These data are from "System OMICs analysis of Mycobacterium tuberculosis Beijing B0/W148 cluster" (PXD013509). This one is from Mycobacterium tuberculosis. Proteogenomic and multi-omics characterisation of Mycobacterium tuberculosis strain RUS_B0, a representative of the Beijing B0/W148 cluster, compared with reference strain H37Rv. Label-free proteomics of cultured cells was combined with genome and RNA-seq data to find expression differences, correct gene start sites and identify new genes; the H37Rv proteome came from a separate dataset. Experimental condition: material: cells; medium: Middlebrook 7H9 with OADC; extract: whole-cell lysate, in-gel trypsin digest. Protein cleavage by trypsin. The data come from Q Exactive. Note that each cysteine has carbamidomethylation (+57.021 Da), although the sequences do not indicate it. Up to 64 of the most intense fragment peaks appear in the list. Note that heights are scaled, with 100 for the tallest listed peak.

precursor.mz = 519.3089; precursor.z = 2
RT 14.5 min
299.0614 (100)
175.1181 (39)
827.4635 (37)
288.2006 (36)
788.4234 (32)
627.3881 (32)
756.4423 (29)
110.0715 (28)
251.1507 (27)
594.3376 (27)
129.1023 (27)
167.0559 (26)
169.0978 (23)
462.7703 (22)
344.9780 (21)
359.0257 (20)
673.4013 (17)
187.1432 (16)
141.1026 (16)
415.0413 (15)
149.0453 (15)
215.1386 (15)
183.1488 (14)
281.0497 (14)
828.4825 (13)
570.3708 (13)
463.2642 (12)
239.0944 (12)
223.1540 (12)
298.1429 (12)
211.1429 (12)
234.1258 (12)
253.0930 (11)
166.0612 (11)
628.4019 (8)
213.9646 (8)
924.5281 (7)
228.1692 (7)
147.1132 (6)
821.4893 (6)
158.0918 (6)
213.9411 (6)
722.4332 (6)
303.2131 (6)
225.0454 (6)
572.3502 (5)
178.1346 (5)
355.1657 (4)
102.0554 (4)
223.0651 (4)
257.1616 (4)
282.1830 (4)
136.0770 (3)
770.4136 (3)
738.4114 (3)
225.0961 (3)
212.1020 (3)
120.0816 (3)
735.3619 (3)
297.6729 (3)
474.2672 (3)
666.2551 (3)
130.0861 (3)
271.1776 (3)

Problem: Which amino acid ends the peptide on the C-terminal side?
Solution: R (arginine).

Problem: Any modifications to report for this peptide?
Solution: The answer is no.

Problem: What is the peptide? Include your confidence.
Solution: LPAEGPAVKR (0.99)

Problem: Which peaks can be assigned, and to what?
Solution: 102.06 immonium E, 158.09 y(1)-17, 175.12 y(1), 183.15 a(2), 211.14 b(2), 282.18 b(3), 303.21 y(2), 462.77 y(9)^2, 570.37 y(5), 627.39 y(6), 738.41 y(7)-18, 756.44 y(7), 827.46 y(8), 924.53 y(9)

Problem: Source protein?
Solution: DNA-binding protein HupB (hupB, P9WMK7), residues 97 to 106.

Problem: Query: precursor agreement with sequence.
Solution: Calculated m/z: 519.3087; error: +0.3 ppm.

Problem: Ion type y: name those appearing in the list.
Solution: y1, y2, y5, y6, y7, y8 and y9.

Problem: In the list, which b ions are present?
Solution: b2 and b3.